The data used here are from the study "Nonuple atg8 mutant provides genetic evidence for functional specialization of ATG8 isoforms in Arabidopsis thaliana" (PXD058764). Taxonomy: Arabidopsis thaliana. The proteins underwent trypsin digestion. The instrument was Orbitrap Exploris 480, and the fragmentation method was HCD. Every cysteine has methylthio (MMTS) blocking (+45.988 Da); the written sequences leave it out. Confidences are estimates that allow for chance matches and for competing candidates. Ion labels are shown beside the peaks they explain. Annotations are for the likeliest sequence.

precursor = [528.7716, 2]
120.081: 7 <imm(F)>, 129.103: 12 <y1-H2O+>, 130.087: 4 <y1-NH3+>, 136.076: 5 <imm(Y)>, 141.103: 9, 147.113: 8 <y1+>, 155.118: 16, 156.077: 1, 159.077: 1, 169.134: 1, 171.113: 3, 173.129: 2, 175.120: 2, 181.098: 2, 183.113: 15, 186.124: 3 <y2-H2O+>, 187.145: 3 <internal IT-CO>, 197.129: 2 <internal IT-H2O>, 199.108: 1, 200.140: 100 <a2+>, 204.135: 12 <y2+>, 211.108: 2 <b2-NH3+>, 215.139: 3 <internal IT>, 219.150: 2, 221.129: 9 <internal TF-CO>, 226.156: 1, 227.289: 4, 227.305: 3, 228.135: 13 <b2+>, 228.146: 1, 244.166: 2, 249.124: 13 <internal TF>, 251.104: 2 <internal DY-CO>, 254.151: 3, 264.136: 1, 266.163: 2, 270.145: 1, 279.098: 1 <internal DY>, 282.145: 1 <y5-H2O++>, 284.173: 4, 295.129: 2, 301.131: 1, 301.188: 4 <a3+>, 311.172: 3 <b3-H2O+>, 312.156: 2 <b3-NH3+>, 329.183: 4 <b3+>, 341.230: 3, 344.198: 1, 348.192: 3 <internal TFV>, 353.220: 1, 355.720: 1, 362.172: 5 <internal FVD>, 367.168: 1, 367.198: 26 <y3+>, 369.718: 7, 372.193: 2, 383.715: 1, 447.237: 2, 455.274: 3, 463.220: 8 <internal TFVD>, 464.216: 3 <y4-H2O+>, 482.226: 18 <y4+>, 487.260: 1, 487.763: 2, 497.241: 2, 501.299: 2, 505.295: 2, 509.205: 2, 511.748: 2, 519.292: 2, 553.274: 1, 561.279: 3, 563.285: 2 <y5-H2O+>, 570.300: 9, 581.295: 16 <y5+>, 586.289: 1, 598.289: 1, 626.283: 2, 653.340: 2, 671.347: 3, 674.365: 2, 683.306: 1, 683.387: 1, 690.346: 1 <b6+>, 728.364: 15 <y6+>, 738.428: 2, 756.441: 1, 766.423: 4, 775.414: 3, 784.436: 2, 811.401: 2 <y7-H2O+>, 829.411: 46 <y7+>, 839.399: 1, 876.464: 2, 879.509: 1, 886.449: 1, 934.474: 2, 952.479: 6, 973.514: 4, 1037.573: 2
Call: NITFVDYGK
Reliability: 0.99
Modifications: none
Backbone bonds with an ion: 7 of 8
Neutral mass: 1055.529 Da